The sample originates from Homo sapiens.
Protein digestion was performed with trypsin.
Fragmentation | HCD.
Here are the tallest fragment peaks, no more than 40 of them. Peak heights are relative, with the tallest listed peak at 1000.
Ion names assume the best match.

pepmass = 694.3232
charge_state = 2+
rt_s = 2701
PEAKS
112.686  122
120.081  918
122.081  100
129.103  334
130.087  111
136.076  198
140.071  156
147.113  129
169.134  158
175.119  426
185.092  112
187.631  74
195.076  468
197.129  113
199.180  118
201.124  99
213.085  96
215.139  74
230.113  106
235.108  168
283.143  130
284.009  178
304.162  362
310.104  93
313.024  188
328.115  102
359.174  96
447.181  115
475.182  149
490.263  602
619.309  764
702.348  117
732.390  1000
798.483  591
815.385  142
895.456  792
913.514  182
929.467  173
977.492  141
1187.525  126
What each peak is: 175.12 y1 +R; 304.16 y2 +E; 490.26 y4 +SV; 619.31 y5 +Q(deam); 732.39 y6 +L; 895.46 y7 +Y; 213.09 b2-18; 328.12 b3-18; 475.18 b4-18; 120.08 imm F; 136.08 imm Y
ID: ETDFYLQ(deam)SVER [99%]
Molecular formula: C61H90N14O23; Calculated monoisotopic mass: 1386.6303 Da; Protein match: Activator of basal transcription 1 (ABT1, Q9ULW3); Protein's organism: Homo sapiens